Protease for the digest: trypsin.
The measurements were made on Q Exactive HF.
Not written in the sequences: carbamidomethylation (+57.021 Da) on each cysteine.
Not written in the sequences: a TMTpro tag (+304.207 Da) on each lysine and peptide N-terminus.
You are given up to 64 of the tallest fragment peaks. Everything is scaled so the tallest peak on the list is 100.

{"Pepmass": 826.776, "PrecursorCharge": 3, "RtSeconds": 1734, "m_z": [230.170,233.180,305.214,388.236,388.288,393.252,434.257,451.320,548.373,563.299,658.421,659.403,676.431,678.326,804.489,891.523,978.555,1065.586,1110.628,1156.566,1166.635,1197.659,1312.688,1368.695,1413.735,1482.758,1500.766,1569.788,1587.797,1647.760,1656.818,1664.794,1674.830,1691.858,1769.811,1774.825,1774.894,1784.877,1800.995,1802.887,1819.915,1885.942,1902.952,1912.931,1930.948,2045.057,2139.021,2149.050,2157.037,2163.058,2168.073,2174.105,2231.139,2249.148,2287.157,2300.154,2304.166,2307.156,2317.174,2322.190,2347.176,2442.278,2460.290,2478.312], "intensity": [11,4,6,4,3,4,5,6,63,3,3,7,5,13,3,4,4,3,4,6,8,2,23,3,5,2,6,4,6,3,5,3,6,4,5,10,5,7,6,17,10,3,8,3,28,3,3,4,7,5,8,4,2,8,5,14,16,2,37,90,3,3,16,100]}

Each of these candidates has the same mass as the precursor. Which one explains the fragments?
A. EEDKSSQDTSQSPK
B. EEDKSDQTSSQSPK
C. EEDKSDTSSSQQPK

Selected: C, EEDKSDTSSSQQPK.

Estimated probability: 0.99
Matched peaks: 451.320 -> y1; 548.373 -> y2; 676.431 -> y3; 804.489 -> y4; 891.523 -> y5; 978.555 -> y6; 1065.586 -> y7; 1166.635 -> y8; 1368.695 -> y10; 1800.995 -> y11; 2045.057 -> y13; 434.257 -> b1; 563.299 -> b2; 678.326 -> b3; 1110.628 -> b4; 1197.659 -> b5; 1312.688 -> b6; 1413.735 -> b7; 1500.766 -> b8; 1587.797 -> b9; 1674.830 -> b10; 1802.887 -> b11; 1930.948 -> b12; 658.421 -> y3-H2O; 659.403 -> y3-NH3; 1482.758 -> b8-H2O; 1569.788 -> b9-H2O; 1656.818 -> b10-H2O; 1784.877 -> b11-H2O; 1912.931 -> b12-H2O; 1774.894 -> a11; 1902.952 -> a12; 2478.312 -> precursor; 305.214 -> cleaved tag